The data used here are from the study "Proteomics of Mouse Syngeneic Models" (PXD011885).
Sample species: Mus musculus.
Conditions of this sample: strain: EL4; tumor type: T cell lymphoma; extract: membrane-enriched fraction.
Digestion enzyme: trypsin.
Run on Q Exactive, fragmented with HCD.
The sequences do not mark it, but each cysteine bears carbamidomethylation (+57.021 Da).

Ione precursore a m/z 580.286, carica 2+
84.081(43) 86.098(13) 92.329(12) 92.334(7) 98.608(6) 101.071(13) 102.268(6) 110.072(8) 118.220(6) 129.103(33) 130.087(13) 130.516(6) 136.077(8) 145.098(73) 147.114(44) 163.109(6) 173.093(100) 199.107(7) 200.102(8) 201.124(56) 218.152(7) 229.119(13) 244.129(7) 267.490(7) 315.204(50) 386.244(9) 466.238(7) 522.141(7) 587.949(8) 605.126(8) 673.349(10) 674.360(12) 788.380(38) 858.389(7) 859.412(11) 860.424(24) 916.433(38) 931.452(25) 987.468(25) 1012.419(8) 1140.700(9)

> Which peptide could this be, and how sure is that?
TAAGADGTEAPAK - secure

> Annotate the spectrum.
Imm-K-NH3 84.081, y1-H2O 129.103, y1-NH3 130.087, a2 145.098, y1 147.114, b2 173.093, internal AAG 200.102, y2-NH3 201.124, y2 218.152, b3 244.129, y3 315.204, y4 386.244, y7 673.349, y8 788.380, y9 859.412, y10 916.433, y11 987.468

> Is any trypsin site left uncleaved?
None were missed.

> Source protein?
Spliceosome RNA helicase Ddx39b (Ddx39b, Q9Z1N5), residues 20 to 32.

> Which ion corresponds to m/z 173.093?
The ion b2 gives the peak at m/z 173.093; it corresponds to the first 2 residues (TA), charge 1+.